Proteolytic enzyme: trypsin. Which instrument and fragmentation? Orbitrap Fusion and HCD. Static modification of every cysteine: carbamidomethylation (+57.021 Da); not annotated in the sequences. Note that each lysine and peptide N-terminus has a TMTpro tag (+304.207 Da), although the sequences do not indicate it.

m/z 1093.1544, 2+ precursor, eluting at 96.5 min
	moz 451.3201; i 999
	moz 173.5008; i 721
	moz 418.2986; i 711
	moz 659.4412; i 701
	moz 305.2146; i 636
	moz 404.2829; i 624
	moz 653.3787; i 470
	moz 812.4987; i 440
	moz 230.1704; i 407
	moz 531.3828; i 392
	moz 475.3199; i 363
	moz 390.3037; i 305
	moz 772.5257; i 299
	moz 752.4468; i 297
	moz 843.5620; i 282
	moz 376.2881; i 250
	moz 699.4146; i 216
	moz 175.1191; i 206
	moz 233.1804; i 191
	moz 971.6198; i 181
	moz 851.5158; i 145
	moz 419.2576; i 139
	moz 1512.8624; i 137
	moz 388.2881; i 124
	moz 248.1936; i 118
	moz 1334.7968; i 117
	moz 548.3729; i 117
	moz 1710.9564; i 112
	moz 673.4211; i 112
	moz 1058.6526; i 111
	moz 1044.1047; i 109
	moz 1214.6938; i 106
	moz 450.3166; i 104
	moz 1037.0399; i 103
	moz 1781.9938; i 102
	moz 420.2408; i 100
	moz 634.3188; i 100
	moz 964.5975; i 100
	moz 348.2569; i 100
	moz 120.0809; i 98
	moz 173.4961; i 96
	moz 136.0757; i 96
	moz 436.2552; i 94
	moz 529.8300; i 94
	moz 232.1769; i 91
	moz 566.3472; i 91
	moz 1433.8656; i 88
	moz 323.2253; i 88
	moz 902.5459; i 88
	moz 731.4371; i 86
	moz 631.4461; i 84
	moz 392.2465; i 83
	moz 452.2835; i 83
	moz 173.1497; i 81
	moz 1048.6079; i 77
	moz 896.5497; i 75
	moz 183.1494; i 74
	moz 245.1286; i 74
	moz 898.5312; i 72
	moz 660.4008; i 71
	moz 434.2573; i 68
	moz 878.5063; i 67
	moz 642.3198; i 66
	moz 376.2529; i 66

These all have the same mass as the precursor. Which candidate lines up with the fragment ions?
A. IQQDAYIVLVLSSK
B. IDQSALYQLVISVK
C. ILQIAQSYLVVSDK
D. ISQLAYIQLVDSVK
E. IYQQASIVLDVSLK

Answer: C

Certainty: very high
Fragment ions: 451.32 [y1], 566.35 [y2], 653.38 [y3], 752.45 [y4], 851.52 [y5], 964.60 [y6], 1214.69 [y8], 418.30 [b1], 531.38 [b2], 659.44 [b3], 772.53 [b4], 843.56 [b5], 971.62 [b6], 1058.65 [b7], 1334.80 [b9], 1433.87 [b10], 390.30 [a1], 631.45 [a3], 136.08 [Y immonium], 305.21 [cleaved tag]